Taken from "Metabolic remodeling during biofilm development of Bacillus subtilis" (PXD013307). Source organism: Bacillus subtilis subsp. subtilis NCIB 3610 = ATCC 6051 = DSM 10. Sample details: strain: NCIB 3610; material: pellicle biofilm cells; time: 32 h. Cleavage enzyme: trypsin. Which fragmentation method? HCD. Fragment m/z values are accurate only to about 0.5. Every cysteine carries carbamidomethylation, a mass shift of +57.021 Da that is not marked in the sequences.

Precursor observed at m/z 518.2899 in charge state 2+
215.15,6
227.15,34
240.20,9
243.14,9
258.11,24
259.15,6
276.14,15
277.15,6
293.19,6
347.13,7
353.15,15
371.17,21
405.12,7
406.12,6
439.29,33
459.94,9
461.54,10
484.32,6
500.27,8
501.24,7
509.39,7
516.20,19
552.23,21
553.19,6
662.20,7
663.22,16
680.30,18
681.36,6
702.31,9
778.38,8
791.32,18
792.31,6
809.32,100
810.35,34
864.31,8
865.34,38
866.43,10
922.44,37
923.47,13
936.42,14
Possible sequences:
  LLEQLYEK, almost certain
Calculated monoisotopic mass: 1034.5648 Da
From protein: Uncharacterized protein YaaN (yaaN, P37535)
Position in protein: 168-175
Order not shown by the fragments: E7-K8
Peak identities: 276.14 -> y2; 439.29 -> y3; 552.23 -> y4; 680.30 -> y5; 809.32 -> y6; 405.12 -> y6 2+; 922.44 -> y7; 227.15 -> b2; 484.32 -> b4; 258.11 -> y2-H2O; 662.20 -> y5-H2O; 663.22 -> y5-NH3; 791.32 -> y6-H2O; 509.39 -> precursor-H2O 2+; 553.19 -> y4 isotope; 681.36 -> y5 isotope; 810.35 -> y6 isotope; 923.47 -> y7 isotope